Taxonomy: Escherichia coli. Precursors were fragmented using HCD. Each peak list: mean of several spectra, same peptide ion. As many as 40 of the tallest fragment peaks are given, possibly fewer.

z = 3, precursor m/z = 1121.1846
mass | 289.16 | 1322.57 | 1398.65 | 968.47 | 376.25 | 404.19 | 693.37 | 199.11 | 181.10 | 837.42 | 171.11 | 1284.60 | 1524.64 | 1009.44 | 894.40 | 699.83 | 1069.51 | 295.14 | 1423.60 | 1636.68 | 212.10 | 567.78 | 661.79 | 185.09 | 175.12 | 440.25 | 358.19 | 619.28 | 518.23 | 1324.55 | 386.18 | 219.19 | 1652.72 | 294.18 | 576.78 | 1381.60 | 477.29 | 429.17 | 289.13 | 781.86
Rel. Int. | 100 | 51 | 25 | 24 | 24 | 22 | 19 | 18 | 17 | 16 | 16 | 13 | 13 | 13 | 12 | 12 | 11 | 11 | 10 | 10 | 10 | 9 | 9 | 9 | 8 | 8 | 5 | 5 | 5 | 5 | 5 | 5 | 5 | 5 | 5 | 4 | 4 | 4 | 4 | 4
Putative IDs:
#1 [iTRAQ8plex]-ATTDSGMTTNNPTLQTTPTDDQFTNN[Deamidated]GGR [99%]
Modifications: an iTRAQ 8-plex tag on the N-terminus and deamidation on N26; Matched intensity: 85%; Cleavages seen: 19 of 28; From protein: Penicillin-binding protein activator LpoA (lpoA, P45464); Residues: 506-534; Protein's organism: Escherichia coli; Stretches of unproven order: T3-D4, S5-G6, T9-N10, P12-L14, P18-D20, Q22-F23
Labelled peaks: {"175.12": "y1", "289.16": "y3", "404.19": "y4", "518.23": "y5", "619.28": "y6", "894.40": "y8", "1009.44": "y9", "1322.57": "y12", "661.79": "y12++", "1423.60": "y13", "1524.64": "y14", "1652.72": "y15", "376.25": "b1", "477.29": "b2", "693.37": "b4", "837.42": "b6", "968.47": "b7", "1069.51": "b8", "1284.60": "b10", "1398.65": "b11", "386.18": "y4-H2O", "1381.60": "b11-NH3", "171.11": "internal PT-CO", "181.10": "internal PT-H2O", "199.11": "internal PT", "212.10": "internal NP", "429.17": "internal PTDD", "440.25": "internal PTLQ"}